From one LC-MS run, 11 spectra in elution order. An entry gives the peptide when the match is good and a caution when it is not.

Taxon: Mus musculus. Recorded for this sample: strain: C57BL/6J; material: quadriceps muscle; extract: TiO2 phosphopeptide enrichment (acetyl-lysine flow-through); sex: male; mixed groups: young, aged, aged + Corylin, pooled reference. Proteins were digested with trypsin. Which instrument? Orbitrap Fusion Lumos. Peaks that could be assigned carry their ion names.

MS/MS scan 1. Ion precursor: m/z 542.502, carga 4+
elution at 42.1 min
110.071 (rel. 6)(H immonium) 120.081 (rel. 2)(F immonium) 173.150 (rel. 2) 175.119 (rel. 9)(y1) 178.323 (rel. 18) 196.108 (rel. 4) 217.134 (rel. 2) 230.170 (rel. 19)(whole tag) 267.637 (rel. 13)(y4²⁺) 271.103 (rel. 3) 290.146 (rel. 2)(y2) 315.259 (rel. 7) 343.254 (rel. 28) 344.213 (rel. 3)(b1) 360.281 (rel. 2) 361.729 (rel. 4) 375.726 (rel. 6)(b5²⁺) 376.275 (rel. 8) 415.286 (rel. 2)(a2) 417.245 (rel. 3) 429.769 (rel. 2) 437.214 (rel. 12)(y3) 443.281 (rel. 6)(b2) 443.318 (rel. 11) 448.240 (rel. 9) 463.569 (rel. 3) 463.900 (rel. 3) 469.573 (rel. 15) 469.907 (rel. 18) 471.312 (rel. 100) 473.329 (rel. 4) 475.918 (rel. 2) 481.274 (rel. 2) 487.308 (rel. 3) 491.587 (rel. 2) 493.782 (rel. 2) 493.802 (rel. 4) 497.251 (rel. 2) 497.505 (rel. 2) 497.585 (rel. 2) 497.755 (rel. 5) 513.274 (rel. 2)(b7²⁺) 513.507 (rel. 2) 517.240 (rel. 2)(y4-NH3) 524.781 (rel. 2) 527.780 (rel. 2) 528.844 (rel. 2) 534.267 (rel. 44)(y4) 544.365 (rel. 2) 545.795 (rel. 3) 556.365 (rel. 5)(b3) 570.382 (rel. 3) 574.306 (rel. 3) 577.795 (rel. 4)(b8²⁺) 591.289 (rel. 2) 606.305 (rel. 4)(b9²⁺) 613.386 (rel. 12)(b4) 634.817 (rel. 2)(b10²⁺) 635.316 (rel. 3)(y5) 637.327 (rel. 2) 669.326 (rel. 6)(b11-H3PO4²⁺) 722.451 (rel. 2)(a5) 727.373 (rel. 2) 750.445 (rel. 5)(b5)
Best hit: [TMT6plex]-NVLGHM[Oxidation]QQ[Deamidated]GGS[Phospho]PTPFDR (75%) or [TMT6plex]-NVLGHM[Oxidation]Q[Deamidated]QGGS[Phospho]PTPFDR (15%)
Protein: ATP-dependent 6-phosphofructokinase, muscle type (Pfkm, P47857)

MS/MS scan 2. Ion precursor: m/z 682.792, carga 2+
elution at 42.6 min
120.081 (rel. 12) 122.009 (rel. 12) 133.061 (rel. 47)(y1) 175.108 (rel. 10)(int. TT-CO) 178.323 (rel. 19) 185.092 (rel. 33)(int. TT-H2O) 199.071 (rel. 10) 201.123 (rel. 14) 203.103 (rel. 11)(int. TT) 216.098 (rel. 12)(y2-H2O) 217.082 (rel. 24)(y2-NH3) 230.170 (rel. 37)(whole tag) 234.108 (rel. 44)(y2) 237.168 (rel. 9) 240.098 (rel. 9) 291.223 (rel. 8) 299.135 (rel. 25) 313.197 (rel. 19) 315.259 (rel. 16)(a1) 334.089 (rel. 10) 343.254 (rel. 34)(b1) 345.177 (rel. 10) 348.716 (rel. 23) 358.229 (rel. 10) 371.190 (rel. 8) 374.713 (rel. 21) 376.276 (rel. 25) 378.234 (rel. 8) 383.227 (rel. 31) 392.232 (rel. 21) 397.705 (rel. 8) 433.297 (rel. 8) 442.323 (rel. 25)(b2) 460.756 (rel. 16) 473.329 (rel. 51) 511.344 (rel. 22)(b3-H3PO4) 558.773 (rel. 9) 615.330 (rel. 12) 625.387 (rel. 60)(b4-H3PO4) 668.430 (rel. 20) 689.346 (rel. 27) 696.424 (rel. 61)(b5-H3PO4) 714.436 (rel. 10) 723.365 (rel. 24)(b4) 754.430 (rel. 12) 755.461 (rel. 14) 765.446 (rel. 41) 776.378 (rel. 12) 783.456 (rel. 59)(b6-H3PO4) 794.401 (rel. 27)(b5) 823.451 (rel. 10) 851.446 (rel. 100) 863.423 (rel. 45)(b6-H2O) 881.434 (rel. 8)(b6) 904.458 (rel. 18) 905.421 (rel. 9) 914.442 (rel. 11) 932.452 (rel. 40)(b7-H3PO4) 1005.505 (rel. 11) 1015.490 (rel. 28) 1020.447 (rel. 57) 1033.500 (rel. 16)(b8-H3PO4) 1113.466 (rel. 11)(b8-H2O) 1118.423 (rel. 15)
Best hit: [TMT6plex]-IVS[Phospho]NASC[Methylthio]TTN (99%)
Bond coverage: 7 of 9
Termini: one end was not made by the enzyme

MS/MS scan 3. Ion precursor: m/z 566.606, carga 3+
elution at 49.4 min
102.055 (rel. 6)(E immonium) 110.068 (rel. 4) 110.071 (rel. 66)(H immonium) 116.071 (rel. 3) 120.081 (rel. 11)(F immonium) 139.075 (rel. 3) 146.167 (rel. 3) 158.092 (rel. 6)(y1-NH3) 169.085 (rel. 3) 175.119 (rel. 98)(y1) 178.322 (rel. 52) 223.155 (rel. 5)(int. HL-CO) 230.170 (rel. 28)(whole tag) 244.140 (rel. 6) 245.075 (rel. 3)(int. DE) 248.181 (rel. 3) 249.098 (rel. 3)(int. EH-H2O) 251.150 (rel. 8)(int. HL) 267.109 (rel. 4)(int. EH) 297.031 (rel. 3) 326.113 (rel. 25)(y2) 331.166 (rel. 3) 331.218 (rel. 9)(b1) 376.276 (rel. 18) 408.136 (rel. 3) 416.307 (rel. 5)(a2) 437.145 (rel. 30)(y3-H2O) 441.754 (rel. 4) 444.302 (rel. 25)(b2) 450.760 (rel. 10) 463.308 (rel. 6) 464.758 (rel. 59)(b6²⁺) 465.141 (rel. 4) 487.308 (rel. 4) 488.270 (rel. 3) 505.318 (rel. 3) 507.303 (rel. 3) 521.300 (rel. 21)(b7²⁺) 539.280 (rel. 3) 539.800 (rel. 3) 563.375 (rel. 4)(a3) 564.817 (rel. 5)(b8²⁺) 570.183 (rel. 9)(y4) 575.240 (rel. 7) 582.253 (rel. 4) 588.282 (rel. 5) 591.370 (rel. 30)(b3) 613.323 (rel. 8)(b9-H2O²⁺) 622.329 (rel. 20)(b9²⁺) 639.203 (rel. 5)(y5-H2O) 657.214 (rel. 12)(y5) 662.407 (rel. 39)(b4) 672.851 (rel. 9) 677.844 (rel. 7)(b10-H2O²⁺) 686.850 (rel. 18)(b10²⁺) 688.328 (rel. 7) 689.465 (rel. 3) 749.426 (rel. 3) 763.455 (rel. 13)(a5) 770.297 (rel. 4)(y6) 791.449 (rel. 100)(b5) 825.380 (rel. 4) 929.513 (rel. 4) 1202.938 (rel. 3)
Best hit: [TMT6plex]-TIFAEHLSDEC[Trioxidation]R (90%)
Bond coverage: 11 of 11
Protein: Large ribosomal subunit protein uL3-like (Rpl3l, E9PWZ3)

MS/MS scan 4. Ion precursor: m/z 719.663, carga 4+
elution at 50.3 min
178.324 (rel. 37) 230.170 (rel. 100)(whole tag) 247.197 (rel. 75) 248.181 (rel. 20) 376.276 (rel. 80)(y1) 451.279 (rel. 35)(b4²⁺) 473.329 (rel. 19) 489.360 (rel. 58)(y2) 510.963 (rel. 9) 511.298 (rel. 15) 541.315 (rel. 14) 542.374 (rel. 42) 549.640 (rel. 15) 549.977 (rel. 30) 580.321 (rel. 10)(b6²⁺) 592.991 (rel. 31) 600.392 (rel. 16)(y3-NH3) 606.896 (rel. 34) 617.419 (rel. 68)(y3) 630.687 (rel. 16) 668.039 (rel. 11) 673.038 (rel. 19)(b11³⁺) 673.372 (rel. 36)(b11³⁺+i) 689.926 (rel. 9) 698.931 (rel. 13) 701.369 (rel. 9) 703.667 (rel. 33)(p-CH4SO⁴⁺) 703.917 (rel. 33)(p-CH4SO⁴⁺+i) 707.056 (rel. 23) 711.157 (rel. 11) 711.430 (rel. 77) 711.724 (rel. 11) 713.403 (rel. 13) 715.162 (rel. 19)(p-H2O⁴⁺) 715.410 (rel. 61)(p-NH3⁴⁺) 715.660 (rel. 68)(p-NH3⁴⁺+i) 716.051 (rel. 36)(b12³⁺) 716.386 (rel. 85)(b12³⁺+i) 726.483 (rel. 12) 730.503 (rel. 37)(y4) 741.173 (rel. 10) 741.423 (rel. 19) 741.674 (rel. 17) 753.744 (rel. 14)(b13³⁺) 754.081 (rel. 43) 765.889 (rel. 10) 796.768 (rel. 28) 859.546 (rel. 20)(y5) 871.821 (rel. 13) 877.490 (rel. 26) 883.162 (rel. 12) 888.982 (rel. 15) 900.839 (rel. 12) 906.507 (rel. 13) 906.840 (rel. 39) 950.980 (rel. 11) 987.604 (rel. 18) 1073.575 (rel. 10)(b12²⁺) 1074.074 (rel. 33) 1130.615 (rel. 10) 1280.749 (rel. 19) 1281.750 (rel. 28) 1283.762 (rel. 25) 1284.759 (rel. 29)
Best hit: [TMT6plex]-AQK[TMT6plex]DEEK[TMT6plex]M[Oxidation]EIQ[Ammonia-loss]EIQLK[TMT6plex] (25%)

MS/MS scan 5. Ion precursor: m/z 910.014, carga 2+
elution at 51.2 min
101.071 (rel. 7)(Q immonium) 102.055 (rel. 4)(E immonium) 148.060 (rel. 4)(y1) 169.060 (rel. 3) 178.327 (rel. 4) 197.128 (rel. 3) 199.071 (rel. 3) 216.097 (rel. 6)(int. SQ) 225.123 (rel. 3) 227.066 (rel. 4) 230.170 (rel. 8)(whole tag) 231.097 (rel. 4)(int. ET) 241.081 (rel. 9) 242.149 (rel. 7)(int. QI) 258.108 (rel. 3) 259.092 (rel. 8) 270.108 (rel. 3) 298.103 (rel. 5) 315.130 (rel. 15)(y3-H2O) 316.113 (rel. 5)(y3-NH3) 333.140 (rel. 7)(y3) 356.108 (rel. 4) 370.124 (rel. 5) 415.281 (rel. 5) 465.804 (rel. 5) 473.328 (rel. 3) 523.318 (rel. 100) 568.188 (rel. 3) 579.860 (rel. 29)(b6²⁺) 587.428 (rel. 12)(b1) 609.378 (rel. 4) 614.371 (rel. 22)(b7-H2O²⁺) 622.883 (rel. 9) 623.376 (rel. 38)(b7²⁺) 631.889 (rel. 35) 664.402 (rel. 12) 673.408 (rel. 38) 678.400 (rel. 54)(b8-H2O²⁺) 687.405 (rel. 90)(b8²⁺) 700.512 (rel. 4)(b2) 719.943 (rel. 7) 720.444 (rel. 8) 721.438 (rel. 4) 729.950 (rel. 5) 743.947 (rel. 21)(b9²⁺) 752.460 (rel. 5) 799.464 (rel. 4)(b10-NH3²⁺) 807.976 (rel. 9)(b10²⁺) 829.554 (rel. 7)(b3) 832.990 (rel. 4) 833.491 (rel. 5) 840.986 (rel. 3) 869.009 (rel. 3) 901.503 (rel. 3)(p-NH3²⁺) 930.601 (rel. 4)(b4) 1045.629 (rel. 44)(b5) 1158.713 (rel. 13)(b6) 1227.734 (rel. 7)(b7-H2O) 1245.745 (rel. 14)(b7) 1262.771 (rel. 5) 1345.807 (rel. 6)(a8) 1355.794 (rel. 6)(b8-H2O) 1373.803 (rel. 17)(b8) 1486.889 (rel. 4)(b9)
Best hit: [TMT6plex]-K[TMT6plex]LETDISQIQGE (99%)
Bond coverage: 11 of 11
Termini: one end was not made by the enzyme

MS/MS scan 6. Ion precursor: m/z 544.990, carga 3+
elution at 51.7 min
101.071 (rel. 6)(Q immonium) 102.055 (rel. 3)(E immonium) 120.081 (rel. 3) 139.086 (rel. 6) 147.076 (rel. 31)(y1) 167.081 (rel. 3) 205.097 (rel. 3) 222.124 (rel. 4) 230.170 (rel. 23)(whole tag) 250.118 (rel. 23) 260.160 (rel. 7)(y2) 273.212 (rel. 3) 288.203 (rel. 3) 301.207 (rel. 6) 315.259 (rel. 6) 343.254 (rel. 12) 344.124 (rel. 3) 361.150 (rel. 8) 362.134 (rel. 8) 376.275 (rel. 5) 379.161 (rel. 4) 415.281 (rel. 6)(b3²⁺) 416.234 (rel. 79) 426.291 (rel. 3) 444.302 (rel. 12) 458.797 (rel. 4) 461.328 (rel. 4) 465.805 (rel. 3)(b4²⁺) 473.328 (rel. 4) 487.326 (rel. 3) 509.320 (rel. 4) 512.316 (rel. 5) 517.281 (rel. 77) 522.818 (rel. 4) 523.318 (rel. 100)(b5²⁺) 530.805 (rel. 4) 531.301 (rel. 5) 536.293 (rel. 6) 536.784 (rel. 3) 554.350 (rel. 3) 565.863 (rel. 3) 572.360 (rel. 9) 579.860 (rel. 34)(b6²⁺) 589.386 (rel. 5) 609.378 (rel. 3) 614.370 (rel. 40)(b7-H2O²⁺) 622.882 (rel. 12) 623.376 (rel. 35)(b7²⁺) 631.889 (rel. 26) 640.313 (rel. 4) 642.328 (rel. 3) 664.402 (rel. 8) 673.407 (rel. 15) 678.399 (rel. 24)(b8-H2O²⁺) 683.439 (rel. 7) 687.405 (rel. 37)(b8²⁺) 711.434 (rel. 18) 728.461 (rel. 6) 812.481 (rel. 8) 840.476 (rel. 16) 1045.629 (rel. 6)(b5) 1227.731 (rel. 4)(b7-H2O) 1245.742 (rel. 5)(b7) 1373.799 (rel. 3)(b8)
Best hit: [TMT6plex]-K[TMT6plex]LETDISQIQ (98%)
Bond coverage: 7 of 9
Termini: one end was not made by the enzyme

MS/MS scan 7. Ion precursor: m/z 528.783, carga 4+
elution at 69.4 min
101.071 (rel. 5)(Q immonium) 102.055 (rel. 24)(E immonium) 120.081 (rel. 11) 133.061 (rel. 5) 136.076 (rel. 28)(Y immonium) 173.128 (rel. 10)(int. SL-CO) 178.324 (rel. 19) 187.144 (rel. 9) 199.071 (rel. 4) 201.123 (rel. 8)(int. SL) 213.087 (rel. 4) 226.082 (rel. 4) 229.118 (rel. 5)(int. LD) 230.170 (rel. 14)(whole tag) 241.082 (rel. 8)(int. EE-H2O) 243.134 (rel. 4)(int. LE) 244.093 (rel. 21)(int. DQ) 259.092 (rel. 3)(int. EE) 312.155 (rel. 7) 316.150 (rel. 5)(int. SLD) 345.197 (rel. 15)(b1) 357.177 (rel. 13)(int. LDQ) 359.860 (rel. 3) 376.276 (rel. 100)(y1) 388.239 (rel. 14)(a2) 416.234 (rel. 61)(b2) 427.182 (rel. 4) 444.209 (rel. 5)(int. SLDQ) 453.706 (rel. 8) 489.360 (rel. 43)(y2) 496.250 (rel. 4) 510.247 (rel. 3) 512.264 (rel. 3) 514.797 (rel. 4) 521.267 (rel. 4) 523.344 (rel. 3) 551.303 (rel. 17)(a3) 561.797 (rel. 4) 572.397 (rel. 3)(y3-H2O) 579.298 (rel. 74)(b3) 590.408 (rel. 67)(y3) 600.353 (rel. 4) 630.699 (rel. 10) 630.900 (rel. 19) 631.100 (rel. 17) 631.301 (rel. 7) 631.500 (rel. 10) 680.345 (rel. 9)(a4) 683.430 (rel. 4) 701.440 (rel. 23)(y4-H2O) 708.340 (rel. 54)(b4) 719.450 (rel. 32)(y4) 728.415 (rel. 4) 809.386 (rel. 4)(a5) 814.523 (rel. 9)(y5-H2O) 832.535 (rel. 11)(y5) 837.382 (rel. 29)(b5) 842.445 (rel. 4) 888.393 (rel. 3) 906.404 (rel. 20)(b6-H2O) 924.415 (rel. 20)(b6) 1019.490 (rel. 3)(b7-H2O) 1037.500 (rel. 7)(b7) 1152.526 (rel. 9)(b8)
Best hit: [TMT6plex]-N[Deamidated]AYEESLDQLETLK[TMT6plex] (99%)
Bond coverage: 13 of 13

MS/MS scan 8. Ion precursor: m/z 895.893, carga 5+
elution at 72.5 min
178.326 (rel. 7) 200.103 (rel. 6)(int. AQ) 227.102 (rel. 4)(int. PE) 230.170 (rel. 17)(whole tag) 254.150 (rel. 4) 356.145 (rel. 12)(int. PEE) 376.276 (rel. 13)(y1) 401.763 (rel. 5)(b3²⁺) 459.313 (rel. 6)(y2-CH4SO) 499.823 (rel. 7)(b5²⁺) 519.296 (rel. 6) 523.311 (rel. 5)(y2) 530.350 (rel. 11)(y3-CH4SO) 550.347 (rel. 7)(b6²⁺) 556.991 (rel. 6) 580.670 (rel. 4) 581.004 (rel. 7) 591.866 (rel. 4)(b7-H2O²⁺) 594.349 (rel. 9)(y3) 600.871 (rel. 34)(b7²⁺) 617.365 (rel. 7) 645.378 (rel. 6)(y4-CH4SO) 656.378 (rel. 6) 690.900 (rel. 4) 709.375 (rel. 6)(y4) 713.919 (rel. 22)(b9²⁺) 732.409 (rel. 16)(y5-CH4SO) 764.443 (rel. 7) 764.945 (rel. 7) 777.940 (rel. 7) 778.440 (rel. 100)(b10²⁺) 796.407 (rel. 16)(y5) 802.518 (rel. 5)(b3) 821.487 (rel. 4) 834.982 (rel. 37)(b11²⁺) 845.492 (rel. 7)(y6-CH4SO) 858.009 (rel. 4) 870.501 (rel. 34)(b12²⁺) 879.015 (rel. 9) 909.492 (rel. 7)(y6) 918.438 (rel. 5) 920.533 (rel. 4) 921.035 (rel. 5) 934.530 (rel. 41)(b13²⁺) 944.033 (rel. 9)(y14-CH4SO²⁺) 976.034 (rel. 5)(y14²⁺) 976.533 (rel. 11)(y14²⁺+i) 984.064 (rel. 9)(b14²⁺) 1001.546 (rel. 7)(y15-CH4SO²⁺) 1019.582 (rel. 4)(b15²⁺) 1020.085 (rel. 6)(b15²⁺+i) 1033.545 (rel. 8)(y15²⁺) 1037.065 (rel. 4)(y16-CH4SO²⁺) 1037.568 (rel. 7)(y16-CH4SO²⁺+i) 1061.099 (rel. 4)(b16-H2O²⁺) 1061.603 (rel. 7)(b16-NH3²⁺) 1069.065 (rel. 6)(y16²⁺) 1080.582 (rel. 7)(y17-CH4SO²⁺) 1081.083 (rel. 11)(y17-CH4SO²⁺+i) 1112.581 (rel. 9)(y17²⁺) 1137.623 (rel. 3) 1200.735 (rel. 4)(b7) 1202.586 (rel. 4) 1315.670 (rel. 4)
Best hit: [TMT6plex]-QSK[TMT6plex]PVTTPEEIAQVATISAN[Deamidated]GDK[TMT6plex]DIGNIISDAM[Oxidation]K[TMT6plex] (90%)
Bond coverage: 21 of 33
Protein: 60 kDa heat shock protein, mitochondrial (Hspd1, P63038)

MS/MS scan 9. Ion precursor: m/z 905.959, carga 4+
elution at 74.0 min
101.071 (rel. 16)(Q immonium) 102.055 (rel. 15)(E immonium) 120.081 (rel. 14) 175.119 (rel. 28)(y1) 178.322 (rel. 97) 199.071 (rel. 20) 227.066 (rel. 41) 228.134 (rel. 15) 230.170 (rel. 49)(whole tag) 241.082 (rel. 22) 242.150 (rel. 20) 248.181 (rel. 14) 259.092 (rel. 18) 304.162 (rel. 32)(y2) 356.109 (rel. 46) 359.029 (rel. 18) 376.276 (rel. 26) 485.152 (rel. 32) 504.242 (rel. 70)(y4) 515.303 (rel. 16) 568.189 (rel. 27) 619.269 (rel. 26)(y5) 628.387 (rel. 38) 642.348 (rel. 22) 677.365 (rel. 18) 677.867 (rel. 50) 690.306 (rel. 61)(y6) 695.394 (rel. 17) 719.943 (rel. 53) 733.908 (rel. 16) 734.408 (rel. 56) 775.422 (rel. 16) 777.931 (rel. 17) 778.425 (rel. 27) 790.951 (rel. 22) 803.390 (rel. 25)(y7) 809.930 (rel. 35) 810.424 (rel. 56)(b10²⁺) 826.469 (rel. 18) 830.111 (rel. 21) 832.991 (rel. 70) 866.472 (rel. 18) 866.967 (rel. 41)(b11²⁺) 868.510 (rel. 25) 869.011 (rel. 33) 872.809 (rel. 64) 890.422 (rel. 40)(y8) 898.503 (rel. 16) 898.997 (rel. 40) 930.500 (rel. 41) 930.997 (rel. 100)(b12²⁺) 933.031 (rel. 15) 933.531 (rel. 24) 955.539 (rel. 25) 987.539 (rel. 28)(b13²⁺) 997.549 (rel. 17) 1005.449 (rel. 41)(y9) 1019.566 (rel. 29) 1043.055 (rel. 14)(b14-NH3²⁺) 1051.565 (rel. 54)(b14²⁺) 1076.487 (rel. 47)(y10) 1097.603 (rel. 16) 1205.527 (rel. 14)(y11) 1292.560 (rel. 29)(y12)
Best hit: [TMT6plex]-MVALMQEK[TMT6plex]N[Deamidated]DLQLQVQSEADSLADAEER (45%) or [TMT6plex]-MVALMQ[Deamidated]EK[TMT6plex]NDLQLQVQSEADSLADAEER (30%) or [TMT6plex]-MVALMQEK[TMT6plex]NDLQ[Deamidated]LQVQSEADSLADAEER (10%)
The peaks do not settle the modification site.
Protein: Myosin-1 (Myh1, Q5SX40)

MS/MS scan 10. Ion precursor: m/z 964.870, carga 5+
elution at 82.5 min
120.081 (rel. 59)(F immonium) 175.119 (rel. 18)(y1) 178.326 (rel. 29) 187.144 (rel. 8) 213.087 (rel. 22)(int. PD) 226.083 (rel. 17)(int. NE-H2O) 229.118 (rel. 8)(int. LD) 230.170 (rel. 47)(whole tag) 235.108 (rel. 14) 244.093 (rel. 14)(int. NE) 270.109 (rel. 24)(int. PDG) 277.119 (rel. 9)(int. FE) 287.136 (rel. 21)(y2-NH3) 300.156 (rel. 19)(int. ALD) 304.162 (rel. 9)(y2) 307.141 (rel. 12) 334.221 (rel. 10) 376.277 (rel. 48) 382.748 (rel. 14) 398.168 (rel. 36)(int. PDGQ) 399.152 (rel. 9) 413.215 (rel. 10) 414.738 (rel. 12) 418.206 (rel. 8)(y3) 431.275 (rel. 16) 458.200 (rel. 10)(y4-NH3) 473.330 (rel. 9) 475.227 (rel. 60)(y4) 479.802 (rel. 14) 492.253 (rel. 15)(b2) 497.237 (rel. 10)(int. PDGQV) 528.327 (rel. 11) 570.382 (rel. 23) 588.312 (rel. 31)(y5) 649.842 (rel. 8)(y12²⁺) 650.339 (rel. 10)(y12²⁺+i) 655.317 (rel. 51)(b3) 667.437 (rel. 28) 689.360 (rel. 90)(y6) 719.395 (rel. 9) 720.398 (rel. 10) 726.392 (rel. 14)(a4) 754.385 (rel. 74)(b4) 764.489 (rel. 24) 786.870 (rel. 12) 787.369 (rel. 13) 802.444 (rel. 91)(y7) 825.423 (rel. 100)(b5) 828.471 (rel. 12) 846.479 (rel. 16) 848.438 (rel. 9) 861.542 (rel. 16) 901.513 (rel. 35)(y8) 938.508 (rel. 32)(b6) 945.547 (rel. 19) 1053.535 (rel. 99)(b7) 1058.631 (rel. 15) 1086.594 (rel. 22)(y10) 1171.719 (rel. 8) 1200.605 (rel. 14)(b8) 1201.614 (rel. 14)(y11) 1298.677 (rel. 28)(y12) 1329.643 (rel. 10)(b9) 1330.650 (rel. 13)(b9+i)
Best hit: [TMT6plex]-LC[Methylthio]YVALDFEQEMATAAS[Phospho]SSSLEK[TMT6plex]GYELPDGQVITIGNER via the M+1 peak (20%) or [TMT6plex]-LC[Methylthio]YVALDFEQEMATAASS[Phospho]SSLEK[TMT6plex]GYELPDGQVITIGNER via the M+1 peak (20%) or [TMT6plex]-LC[Methylthio]YVALDFEQEMATAASSS[Phospho]SLEK[TMT6plex]GYELPDGQVITIGNER via the M+1 peak (20%) or [TMT6plex]-LC[Methylthio]YVALDFEQEMATAASSSS[Phospho]LEK[TMT6plex]GYELPDGQVITIGNER via the M+1 peak (20%)
The peaks do not settle the modification site.

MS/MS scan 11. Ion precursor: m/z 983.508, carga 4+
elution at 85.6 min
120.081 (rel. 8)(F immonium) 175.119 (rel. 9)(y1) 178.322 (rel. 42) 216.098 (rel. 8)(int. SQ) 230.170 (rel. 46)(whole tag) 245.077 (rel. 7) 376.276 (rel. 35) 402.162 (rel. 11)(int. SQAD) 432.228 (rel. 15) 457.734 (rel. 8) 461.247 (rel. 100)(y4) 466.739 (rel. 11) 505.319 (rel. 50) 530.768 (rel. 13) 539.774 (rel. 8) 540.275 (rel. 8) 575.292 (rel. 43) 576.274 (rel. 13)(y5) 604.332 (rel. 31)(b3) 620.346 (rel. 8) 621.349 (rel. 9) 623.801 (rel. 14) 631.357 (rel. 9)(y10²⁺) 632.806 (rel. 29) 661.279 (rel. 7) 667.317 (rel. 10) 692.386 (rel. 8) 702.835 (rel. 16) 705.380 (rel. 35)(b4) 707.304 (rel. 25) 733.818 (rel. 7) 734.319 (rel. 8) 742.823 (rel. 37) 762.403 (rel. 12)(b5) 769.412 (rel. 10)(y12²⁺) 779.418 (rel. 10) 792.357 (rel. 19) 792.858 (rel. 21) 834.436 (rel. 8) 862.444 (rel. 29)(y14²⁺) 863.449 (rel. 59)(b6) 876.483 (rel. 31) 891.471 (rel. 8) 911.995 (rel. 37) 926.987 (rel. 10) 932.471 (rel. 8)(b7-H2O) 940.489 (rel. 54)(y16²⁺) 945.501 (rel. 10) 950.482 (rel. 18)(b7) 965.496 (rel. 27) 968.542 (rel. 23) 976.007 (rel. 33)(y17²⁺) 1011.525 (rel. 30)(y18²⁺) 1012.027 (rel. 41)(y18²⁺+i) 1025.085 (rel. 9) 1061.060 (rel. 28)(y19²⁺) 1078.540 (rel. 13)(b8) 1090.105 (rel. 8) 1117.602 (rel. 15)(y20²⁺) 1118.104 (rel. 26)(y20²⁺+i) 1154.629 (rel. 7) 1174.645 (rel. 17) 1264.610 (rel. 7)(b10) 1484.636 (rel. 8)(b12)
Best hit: [TMT6plex]-NM[Oxidation]ITGTSQADC[Methylthio]AVLIVAAGVGEFEAGISK[TMT6plex]N[Deamidated]GQTR via the M+1 peak (90%)
Bond coverage: 19 of 33